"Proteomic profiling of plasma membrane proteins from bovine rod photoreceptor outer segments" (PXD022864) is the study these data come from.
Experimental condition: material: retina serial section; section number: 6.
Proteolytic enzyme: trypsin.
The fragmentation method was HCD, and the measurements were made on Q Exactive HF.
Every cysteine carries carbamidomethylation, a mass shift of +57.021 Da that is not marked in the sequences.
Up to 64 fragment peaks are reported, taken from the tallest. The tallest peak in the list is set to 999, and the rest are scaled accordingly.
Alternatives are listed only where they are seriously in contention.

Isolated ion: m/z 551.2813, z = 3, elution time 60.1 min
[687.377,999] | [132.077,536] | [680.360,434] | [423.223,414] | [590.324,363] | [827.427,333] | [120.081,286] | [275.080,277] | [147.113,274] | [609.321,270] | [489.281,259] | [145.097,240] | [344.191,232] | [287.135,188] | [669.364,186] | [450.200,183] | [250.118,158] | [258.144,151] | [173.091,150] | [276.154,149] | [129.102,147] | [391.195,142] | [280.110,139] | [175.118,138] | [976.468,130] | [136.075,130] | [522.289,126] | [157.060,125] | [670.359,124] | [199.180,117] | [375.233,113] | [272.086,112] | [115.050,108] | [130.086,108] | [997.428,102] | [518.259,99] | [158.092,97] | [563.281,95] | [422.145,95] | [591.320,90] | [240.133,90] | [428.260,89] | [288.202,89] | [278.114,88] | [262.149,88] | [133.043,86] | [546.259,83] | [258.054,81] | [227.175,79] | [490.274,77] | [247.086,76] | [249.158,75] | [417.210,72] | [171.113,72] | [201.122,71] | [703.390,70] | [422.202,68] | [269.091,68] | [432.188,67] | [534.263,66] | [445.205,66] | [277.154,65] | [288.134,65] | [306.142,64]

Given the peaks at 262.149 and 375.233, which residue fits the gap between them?
The gap comes to 113.084. The residue that fits is leucine or isoleucine (L/I), residue mass 113.084.

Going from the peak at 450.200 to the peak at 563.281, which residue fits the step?
The gap equals 113.081 and corresponds to leucine or isoleucine (L/I), which has a residue mass of 113.084.

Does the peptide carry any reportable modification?
No.

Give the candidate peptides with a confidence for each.
TANYLISSDPTNLSR
Match probability: 99%

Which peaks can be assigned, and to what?
136.075 is immonium Y, 145.097 is a(2), 158.092 is y(1)-NH3, 173.091 is b(2), 175.118 is y(1), 262.149 is y(2), 287.135 is b(3), 344.191 is y(6)²⁺, 375.233 is y(3), 391.195 is int(NYL), 422.202 is a(4), 432.188 is b(4)-H2O, 450.200 is b(4), 489.281 is y(4), 546.259 is b(5)-NH3, 563.281 is b(5), 590.324 is y(5), 669.364 is y(6)-H2O, 687.377 is y(6), 976.468 is y(9)
Likely interfering peptide: NCFASVFEK, 2+, precursor 551.26. Ions: 147.113 is y(1), 275.080 is b(2), 276.154 is y(2), 422.145 is b(3), 423.223 is y(3), 522.289 is y(4), 609.321 is y(5), 680.360 is y(6), 827.427 is y(7)